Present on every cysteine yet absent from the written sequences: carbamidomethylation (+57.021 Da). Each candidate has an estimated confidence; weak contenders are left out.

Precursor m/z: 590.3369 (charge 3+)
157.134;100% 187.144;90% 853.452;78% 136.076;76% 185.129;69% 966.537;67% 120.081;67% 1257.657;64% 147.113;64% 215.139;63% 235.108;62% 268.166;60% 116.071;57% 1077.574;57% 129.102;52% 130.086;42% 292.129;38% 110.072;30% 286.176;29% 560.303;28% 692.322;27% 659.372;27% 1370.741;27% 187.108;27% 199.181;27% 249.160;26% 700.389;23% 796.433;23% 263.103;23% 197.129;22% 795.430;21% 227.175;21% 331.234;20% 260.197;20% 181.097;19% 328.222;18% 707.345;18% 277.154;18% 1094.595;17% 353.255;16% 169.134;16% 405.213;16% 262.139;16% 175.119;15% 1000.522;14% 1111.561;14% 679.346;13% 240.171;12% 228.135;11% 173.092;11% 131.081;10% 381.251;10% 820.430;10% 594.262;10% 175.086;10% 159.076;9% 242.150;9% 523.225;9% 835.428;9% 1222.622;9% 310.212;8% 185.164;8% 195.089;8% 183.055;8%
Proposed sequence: LATLLYQLGHVNDALK (very high, 99%)
Modified residues: none; Chemical formula: C81H133N21O23; Theoretical neutral mass: 1767.9883 Da; Error: +0.3 ppm; Bonds covered: 13 of 15; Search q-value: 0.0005; Observed mass: 1767.989 Da
Interpreted peaks: H immonium (110.072), y1-18 (129.102), y1-17 (130.086), Y immonium (136.076), y1 (147.113), a2 (157.134), int AT (173.092), b2 (185.129), int TL-28 (187.144), int GH (195.089), int TL-18 (197.129), int LL-28 (199.181), int TL (215.139), int LL (227.175), int QL (242.150), int LY-28 (249.160), y2 (260.197), b3-18 (268.166), int LY (277.154), b3 (286.176), int YQ (292.129), int TLL-18 (310.212), int TLL (328.222), y3 (331.234), b4-18 (381.251), int LYQ (405.213), y5 (560.303), y6 (659.372), y7 (796.433), y8 (853.452), y9 (966.537), y10-17 (1077.574), y10 (1094.595), y11 (1257.657), y12 (1370.741)

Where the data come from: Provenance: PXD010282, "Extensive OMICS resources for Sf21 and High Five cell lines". Species listed for the study: Spodoptera frugiperda and Trichoplusia ni. Experimental condition: strain: Sf21; material: cells; extract: tryptic peptides, high pH reversed-phase prefractionated; method: MaxQuant Andromeda peak list, HCD FTMS. Digested with trypsin. Multiply charged fragments may be listed at their singly charged m/z, since the data were charge-deconvoluted.